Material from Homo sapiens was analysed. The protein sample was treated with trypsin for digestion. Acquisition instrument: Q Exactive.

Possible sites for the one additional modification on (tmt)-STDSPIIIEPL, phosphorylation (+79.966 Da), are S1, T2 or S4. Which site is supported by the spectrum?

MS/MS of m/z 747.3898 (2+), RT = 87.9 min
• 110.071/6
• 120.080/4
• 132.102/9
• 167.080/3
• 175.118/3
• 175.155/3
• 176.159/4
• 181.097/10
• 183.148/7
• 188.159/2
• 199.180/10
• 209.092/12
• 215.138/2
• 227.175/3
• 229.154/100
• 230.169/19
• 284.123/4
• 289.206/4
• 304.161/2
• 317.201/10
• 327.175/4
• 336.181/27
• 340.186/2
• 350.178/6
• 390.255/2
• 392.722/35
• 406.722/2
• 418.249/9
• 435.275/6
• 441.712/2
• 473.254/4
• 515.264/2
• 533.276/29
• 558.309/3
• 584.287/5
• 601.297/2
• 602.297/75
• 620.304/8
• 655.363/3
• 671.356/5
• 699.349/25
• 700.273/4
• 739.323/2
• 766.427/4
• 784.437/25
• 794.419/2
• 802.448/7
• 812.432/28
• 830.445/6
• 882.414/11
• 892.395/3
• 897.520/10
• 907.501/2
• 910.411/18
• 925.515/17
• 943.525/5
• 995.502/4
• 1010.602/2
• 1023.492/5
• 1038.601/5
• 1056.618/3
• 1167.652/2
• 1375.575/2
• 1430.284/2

S4 accounts for b2 at 418.249 and b3 at 533.276, which T2 cannot do. b1 at 317.201, b2 at 418.249 and b3 at 533.276 will fit S4 but will not fit S1. The site is S4, and the peptide is written (tmt)-STDS(ph)PIIIEPL.

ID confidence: high
Fragment assignments:
- y1, 132.102
- internal-II-28, 199.180
- internal-II, 227.175
- y2, 229.154
- tag ion, 230.169
- a1, 289.206
- b1, 317.201
- y3-18, 340.186
- a2, 390.255
- b2, 418.249
- b3-18, 515.264
- b3, 533.276
- b4-98, 602.297
- b5-98, 699.349
- b4, 700.273
- b6-98, 812.432
- a6, 882.414
- b6-18, 892.395
- b6, 910.411
- b7-98, 925.515
- a7, 995.502
- b7, 1023.492
- b8-98, 1038.601
- b9-98, 1167.652